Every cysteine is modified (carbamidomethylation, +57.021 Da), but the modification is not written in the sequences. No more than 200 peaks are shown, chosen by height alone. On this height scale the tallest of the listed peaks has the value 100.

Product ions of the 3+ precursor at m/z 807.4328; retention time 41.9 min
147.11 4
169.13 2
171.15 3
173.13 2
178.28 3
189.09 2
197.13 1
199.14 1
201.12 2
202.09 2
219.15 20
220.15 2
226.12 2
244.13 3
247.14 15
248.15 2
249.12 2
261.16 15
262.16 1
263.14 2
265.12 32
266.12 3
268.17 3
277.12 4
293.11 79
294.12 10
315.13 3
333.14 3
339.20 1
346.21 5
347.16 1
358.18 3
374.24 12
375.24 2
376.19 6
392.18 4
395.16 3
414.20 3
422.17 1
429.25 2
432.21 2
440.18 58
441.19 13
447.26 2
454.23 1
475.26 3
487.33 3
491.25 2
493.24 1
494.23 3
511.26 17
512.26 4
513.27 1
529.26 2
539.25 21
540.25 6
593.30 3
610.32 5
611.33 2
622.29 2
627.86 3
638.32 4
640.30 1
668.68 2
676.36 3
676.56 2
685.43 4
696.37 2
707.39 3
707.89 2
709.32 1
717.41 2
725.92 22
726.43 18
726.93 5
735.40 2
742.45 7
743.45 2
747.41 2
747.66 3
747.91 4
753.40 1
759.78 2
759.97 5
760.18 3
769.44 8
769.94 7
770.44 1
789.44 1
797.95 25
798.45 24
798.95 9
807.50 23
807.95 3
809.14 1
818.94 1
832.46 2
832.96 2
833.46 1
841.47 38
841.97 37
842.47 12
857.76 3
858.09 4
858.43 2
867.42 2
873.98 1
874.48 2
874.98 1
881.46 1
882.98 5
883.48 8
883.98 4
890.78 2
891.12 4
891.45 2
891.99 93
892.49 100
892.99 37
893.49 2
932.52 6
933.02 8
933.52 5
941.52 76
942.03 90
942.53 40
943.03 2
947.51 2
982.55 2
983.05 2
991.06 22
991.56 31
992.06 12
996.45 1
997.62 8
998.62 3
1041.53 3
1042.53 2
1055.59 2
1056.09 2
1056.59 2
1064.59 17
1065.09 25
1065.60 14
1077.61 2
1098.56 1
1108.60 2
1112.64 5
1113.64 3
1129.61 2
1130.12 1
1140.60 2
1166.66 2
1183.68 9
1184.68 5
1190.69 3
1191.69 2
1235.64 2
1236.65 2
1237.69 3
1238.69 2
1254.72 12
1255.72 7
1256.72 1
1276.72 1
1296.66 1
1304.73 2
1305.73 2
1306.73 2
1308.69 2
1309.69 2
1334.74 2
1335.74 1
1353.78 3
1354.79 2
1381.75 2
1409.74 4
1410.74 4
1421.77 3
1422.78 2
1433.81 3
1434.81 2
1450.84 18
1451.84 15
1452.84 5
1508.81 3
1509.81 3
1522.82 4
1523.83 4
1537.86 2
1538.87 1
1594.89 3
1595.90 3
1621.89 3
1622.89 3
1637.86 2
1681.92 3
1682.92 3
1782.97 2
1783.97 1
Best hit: YEFVVTSGSPVAADRVGPTILNK - 99%
Elemental formula: C109H174N28O34 | Intensity explained: 86% | Cleavages seen: 19 of 22 | Measured neutral mass: 2419.277 Da
Ions assigned:
147.11	y1
169.13	internal PV-CO
171.15	internal VV-CO
173.13	internal VT-CO
189.09	internal TS
197.13	internal PV
199.14	internal VV
201.12	internal VT
219.15	internal FV-CO
220.15	internal FV-CO isotope
244.13	y2-NH3
247.14	internal FV
248.15	internal FV isotope
249.12	internal EF-CO
261.16	y2
262.16	y2 isotope
265.12	a2
266.12	a2 isotope
268.17	internal PVA
277.12	internal EF
293.11	b2
294.12	b2 isotope
333.14	internal TSGS
339.20	internal PVAA
346.21	internal FVV
358.18	internal EFV-H2O
374.24	y3
375.24	y3 isotope
376.19	internal EFV
422.17	b3-H2O
440.18	b3
441.19	b3 isotope
447.26	internal FVVT
454.23	internal PVAAD
475.26	internal EFVV
487.33	y4
511.26	a4
512.26	a4 isotope
513.27	a4 2nd isotope
539.25	b4
540.25	b4 isotope
610.32	a5
611.33	a5 isotope
627.86	y12 2+
638.32	b5
685.43	y6
717.41	y14-NH3 2+
725.92	y14 2+
726.43	y14 2+ isotope
726.93	y14 2+ 2nd isotope
742.45	y7
743.45	y7 isotope
769.44	y15 2+
769.94	y15 2+ isotope
770.44	y15 2+ 2nd isotope
789.44	y16-NH3 2+
797.95	y16 2+
798.45	y16 2+ isotope
798.95	y16 2+ 2nd isotope
832.46	y17-H2O 2+
832.96	y17-NH3 2+
833.46	y17-NH3 2+ isotope
841.47	y17 2+
841.97	y17 2+ isotope
842.47	y17 2+ 2nd isotope
882.98	y18-H2O 2+
883.48	y18-NH3 2+
883.98	y18-NH3 2+ isotope
891.99	y18 2+
892.49	y18 2+ isotope
892.99	y18 2+ 2nd isotope
893.49	y18 2+ 3rd isotope
932.52	y19-H2O 2+
933.02	y19-NH3 2+
933.52	y19-NH3 2+ isotope
941.52	y19 2+
942.03	y19 2+ isotope
942.53	y19 2+ 2nd isotope
943.03	y19 2+ 3rd isotope
982.55	y20-NH3 2+
983.05	y20-NH3 2+ isotope
991.06	y20 2+
991.56	y20 2+ isotope
992.06	y20 2+ 2nd isotope
997.62	y9
998.62	y9 isotope
1055.59	y21-H2O 2+
1056.09	y21-H2O 2+ isotope
1056.59	y21-H2O 2+ 2nd isotope
1064.59	y21 2+
1065.09	y21 2+ isotope
1065.60	y21 2+ 2nd isotope
1112.64	y10
1113.64	y10 isotope
1166.66	y11-NH3
1183.68	y11
1184.68	y11 isotope
1237.69	y12-NH3
1238.69	y12-NH3 isotope
1254.72	y12
1255.72	y12 isotope
1256.72	y12 2nd isotope
1353.78	y13
1354.79	y13 isotope
1433.81	y14-NH3
1434.81	y14-NH3 isotope
1450.84	y14
1451.84	y14 isotope
1452.84	y14 2nd isotope
1594.89	y16
1595.90	y16 isotope
1681.92	y17
1682.92	y17 isotope
1782.97	y18
1783.97	y18 isotope

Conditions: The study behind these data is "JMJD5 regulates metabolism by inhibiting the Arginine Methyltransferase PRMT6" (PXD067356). The study covers Homo sapiens and Mus musculus. PAC digest on HILIC beads (KingFisher) with trypsin; nanoLC on 25 cm Aurora C18 column, 70 min gradient; Orbitrap Fusion Lumos, DIA mode (45 windows). Sample conditions: genotype: JMJD5 wild type. Proteins were digested with trypsin. The instrument was Orbitrap Fusion Lumos, and the fragmentation method was HCD.